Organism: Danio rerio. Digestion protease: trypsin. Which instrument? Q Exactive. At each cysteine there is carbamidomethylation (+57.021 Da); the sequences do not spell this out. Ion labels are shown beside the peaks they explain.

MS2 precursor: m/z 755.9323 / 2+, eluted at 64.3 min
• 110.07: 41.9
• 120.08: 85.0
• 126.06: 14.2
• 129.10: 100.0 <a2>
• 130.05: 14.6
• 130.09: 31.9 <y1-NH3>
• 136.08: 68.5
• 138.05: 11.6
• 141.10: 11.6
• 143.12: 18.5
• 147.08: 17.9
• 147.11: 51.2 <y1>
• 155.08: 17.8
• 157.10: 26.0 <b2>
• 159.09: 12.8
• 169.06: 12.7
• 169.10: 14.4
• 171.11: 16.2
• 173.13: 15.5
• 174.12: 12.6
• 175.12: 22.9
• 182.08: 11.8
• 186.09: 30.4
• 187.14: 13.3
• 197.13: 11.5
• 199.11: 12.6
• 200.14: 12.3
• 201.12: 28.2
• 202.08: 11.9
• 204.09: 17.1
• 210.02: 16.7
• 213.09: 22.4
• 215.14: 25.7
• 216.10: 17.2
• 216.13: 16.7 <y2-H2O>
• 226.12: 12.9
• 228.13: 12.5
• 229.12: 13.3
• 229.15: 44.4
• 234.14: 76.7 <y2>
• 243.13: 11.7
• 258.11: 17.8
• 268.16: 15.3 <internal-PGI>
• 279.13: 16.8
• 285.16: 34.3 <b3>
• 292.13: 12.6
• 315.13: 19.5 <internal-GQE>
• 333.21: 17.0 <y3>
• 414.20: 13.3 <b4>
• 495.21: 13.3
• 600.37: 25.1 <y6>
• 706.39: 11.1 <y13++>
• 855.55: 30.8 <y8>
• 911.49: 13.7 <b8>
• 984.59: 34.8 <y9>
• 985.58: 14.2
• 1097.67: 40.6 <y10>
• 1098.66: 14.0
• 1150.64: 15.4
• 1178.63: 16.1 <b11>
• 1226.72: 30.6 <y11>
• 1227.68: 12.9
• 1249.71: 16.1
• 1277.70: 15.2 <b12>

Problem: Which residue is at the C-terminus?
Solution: Lysine, written K.

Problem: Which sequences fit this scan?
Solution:
#1 VGQELEVRPGIVSK [firm]

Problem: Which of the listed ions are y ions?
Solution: y1, y2, y3, y6, y8, y9, y10, y11 and y13.